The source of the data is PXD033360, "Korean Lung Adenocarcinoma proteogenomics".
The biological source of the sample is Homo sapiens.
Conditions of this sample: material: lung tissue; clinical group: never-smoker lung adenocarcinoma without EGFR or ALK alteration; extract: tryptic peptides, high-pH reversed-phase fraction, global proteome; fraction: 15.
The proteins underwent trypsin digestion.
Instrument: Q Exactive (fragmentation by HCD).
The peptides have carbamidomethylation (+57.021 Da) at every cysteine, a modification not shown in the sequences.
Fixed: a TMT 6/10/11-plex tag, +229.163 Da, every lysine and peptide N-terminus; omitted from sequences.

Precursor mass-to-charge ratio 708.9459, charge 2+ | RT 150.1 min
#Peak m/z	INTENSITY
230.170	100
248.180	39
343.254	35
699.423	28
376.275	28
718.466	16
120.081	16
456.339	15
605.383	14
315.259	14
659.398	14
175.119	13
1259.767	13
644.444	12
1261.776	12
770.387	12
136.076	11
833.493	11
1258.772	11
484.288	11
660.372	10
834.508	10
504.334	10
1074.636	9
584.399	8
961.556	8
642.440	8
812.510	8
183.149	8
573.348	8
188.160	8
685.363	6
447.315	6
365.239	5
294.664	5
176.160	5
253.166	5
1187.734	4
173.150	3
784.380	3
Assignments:
  230.170 whole tag
  315.259 a1
  343.254 b1
  376.275 y1
  456.339 b2
  504.334 y2
  584.399 b3
  605.383 y3
  699.423 b4
  718.466 y4
  812.510 b5
  833.493 y5
  961.556 y6
  1074.636 y7
Match: LIQDITQK
Confidence in the match: 0.99
PTMs: only the fixed ones | Calculated mass: 1415.8754 Da | Intensity explained: 54% | Cleavages seen: 7 of 7 | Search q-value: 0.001 | Taxon: Homo sapiens | Measured neutral mass: 1415.877 Da | Specificity: one end was not made by the enzyme